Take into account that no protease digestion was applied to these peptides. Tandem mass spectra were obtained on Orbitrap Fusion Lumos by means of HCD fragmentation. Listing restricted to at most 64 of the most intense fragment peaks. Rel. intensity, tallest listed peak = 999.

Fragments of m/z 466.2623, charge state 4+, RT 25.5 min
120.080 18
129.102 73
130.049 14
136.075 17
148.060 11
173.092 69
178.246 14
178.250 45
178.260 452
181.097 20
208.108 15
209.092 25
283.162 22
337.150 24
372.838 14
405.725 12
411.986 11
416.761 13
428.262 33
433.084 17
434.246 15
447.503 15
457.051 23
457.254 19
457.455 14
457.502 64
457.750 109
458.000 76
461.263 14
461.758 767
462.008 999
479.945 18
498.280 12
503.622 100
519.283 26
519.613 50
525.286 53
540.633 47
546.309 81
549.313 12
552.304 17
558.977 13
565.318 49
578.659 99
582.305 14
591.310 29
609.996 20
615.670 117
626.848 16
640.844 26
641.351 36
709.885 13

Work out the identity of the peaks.
173.09 (y2), 428.26 (y4), 565.32 (y5), 283.16 (y5(2+)), 479.95 (y12(3+)), 503.62 (y13(3+)), 546.31 (y14(3+)), 578.66 (y15(3+)), 434.25 (y15(4+)), 208.11 (b2-18), 209.09 (b2-17), 337.15 (b3-17), 591.31 (b10-17(2+)), 640.84 (b11-17(2+)), 461.76 (prec-18(4+)), 462.01 (prec-17(4+)), 136.08 (Imm-Y), 641.35 (b11-17(2+) M+1)

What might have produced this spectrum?
QPQARYQRVAVHRVPG, 0.99